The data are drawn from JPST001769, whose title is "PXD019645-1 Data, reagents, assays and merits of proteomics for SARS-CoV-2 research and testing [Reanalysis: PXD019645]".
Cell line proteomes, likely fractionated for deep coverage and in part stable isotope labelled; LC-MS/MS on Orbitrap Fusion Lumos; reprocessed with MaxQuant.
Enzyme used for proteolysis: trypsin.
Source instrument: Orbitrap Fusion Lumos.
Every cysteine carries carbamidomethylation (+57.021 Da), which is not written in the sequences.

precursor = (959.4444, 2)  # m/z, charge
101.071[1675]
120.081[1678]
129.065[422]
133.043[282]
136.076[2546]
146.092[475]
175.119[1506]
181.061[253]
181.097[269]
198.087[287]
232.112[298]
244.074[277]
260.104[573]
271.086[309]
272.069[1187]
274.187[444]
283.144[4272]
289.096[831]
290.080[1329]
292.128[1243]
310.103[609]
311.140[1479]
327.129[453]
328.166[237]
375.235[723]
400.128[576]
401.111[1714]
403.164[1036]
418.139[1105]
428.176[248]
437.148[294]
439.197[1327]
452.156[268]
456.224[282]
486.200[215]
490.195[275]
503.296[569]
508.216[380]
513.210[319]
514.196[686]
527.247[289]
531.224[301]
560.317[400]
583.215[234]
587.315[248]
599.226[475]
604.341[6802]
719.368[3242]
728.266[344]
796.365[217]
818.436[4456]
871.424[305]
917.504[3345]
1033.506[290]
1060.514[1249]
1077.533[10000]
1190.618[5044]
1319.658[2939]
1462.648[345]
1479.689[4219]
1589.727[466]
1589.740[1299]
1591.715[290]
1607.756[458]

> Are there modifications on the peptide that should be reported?
No.

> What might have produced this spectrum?
FYQCEICVVDTQTVR
Assignment confidence: firm, 99%

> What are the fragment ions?
immonium Q (101.071); immonium F (120.081); immonium C(cam) (133.043); immonium Y (136.076); y1 (175.119); internal CV-CO (232.112); internal CV (260.104); internal CE-H2O (272.069); y2 (274.187); a2 (283.144); internal QC (289.096); internal CE (290.080); internal YQ (292.128); b2 (311.140); y3 (375.235); internal QCE-H2O (400.128); internal CEI (403.164); internal QCE (418.139); b3 (439.197); internal YQC (452.156); y4 (503.296); internal QCEI (531.224); y5-NH3 (587.315); b4 (599.226); y5 (604.341); y6 (719.368); b5 (728.266); y7 (818.436); y8 (917.504); y9-NH3 (1060.514); y9 (1077.533); y10 (1190.618); y11 (1319.658); y12 (1479.689); y13-H2O (1589.740); y13 (1607.756)

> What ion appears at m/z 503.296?
Identity of m/z 503.296: y4 - the last 4 residues (QTVR), charge 1+.